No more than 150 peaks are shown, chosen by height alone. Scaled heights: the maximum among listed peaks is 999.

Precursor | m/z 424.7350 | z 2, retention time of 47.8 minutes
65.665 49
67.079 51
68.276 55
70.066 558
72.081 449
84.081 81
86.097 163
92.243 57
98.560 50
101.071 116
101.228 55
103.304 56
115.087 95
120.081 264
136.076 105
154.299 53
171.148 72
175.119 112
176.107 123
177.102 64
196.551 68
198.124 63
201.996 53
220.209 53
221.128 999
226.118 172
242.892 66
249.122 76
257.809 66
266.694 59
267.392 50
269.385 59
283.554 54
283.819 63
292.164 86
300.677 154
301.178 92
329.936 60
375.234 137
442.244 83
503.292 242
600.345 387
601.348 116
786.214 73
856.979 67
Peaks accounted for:
70.066,imm P
86.097,imm L/I
101.071,imm Q
120.081,imm F
175.119,y1
198.124,int PQ-28
221.128,a2
226.118,int PQ
249.122,b2
292.164,y5-17^2
300.677,y5^2
301.178,y5^2 isotope
375.234,y3
503.292,y4
600.345,y5
601.348,y5 isotope
Putative peptide: TFPQLSR
ID confidence: probable, 90%
Mods: none
Theoretical neutral mass: 847.4552 Da
Bond coverage: 4 of 6
Observed mass: 847.455 Da

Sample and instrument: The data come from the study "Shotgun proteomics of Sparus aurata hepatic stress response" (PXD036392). In terms of species, the sample is from Sparus aurata. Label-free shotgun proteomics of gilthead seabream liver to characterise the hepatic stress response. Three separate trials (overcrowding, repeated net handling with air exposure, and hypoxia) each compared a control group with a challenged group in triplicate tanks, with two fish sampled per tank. Conditions of this sample: material: liver; trial: net handling; time: 45 days. Protein digestion was performed with trypsin. MS/MS acquired on Q Exactive.